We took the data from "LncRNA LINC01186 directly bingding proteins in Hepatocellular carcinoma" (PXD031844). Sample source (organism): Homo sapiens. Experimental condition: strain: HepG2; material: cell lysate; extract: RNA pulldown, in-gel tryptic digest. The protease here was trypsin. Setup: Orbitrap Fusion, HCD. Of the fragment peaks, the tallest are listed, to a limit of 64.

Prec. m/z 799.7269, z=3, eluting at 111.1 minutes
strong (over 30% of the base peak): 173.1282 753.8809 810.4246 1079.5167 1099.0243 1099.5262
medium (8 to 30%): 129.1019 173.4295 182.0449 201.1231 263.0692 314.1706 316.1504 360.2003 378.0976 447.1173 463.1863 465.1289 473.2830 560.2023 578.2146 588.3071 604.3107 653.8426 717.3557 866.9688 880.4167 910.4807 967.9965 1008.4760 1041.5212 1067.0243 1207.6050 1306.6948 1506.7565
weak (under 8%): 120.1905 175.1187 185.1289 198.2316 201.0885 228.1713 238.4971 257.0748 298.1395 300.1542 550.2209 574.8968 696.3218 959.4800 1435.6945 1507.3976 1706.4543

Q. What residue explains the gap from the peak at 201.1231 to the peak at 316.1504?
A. The match is aspartate (D): gap 115.0273, residue mass 115.0269.

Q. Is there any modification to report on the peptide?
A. Yes, the peptide bears oxidation on M4.

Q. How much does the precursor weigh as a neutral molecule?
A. Applying (m/z − 1.00728) × 3 yields 2396.159 Da.

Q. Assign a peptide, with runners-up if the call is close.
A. SLDM[Oxidation]DSIIAEVKAQYEDIANR
Confidence: very strong, 99%

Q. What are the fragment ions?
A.
- a_2+, 173.1282
- y_1+, 175.1187
- int IA, 185.1289
- int AE, 201.0885
- b_2+, 201.1231
- int VK, 228.1713
- int DM[Oxidation], 263.0692
- b_3-H2O+, 298.1395
- int AEV, 300.1542
- int IAE, 314.1706
- b_3+, 316.1504
- y_3+, 360.2003
- int DM[Oxidation]D, 378.0976
- b_4+, 463.1863
- int DM[Oxidation]DS, 465.1289
- y_4+, 473.2830
- a_5+, 550.2209
- b_5-H2O+, 560.2023
- b_5+, 578.2146
- y_5+, 588.3071
- y_10++, 604.3107
- y_11++, 653.8426
- y_6+, 717.3557
- y_13++, 753.8809
- y_14++, 810.4246
- y_15++, 866.9688
- y_7+, 880.4167
- y_16++, 910.4807
- y_17-NH3++, 959.4800
- y_17++, 967.9965
- y_8+, 1008.4760
- y_18++, 1041.5212
- y_19-CH4SO++, 1067.0243
- y_9+, 1079.5167
- y_19++, 1099.0243
- y_19++ 13C, 1099.5262
- y_10+, 1207.6050
- y_11+, 1306.6948
- y_13+, 1506.7565

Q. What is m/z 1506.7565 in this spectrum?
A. For m/z 1506.7565, the assignment is y_13+: the last 13 residues (AEVKAQYEDIANR), charge 1+.

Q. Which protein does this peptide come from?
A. Keratin, type II cytoskeletal 8 (KRT8, P05787), residues 253 to 273.

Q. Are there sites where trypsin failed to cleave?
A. Uncut after K12; total 1.

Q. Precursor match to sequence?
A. The expected m/z is 799.7249, making the error +2.5 ppm.